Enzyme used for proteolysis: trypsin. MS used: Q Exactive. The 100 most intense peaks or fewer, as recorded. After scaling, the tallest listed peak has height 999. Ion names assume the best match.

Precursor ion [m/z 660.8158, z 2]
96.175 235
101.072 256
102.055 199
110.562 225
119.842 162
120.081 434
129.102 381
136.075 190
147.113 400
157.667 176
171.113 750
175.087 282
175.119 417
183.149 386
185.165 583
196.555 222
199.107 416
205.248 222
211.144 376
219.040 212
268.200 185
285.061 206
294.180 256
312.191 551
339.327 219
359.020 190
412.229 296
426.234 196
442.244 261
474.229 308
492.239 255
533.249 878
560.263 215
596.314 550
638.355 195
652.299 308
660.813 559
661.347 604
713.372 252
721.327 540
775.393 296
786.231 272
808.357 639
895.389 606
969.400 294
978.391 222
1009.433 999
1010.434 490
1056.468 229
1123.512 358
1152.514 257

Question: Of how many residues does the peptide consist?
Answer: 12 residues in total.

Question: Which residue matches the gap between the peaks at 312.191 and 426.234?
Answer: The difference is 114.043, which corresponds to asparagine (N), residue mass 114.043.

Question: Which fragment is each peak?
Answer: 171.11 [a2], 175.12 [y1], 199.11 [b2], 294.18 [b3-H2O], 312.19 [b3], 426.23 [b4], 533.25 [y4], 652.30 [prec-NH3²⁺], 660.81 [prec²⁺], 721.33 [y6], 808.36 [y7], 895.39 [y8], 1009.43 [y9], 1010.43 [y9+i]

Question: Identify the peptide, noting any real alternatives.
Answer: TPLNSSSTPC(+57.02)TR (0.99)

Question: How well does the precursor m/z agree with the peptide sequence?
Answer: The error is +2.3 ppm relative to the theoretical m/z of 660.8143.